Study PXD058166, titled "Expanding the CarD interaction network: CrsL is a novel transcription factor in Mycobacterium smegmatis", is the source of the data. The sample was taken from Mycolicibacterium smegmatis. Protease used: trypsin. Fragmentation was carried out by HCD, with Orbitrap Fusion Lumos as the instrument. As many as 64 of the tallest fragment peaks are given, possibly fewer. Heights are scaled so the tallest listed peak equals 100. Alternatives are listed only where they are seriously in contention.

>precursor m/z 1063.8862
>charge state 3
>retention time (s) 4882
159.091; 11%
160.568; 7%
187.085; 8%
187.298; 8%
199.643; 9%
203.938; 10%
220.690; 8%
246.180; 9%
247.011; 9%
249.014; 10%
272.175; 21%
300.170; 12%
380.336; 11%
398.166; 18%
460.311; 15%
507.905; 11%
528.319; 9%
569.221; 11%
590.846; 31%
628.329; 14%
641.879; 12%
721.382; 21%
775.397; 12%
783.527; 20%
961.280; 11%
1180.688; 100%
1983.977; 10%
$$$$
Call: IWQDATEEVGKALEEFYPADNPIITIVK
Conf.: low, 60%
Identified fragments:
- immonium W, 159.091
- y2, 246.180
- a2, 272.175
- b2, 300.170
- internal PADN, 398.166
- y4, 460.311
- internal EEFY, 569.221
- y11++, 590.846
- y7, 783.527
- y11, 1180.688